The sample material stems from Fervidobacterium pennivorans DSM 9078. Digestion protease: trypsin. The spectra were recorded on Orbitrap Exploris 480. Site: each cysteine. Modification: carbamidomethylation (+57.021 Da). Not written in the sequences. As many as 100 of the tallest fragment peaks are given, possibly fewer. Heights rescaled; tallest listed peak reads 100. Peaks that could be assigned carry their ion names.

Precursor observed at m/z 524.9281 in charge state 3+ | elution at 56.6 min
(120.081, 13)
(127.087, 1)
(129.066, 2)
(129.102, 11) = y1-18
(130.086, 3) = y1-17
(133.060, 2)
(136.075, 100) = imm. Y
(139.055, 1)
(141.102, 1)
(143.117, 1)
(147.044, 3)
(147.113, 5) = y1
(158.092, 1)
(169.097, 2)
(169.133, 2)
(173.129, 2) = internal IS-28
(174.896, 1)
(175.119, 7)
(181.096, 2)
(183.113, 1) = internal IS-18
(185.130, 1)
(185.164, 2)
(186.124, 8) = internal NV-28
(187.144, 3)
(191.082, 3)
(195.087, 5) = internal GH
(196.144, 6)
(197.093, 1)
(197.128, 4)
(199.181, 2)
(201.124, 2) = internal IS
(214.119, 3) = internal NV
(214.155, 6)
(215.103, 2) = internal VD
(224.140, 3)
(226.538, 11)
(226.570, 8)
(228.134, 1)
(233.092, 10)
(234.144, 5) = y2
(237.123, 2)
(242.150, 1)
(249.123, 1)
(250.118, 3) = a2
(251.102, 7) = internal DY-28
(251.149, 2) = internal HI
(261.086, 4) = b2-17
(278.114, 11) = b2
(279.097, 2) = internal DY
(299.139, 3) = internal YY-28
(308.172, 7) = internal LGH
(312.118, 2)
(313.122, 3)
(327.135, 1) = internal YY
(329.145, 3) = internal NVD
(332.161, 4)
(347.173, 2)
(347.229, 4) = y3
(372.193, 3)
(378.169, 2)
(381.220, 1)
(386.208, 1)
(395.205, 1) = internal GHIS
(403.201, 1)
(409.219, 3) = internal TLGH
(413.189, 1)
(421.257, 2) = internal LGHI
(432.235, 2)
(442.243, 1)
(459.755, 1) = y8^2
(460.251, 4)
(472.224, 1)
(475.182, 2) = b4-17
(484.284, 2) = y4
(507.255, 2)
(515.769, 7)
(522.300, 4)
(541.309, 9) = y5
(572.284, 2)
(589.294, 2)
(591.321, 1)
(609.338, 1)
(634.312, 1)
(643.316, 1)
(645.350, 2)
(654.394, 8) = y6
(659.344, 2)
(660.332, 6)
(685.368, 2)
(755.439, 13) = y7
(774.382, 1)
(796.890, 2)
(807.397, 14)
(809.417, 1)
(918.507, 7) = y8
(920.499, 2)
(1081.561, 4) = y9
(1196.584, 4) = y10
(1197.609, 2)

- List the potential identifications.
  YNVDYYTLGHISK [high]
Probably co-isolated: QIFAELGDR (2+), giving y1 175.119, b2 242.150, y4 460.251, b5 589.294, y6 660.332, y7 807.397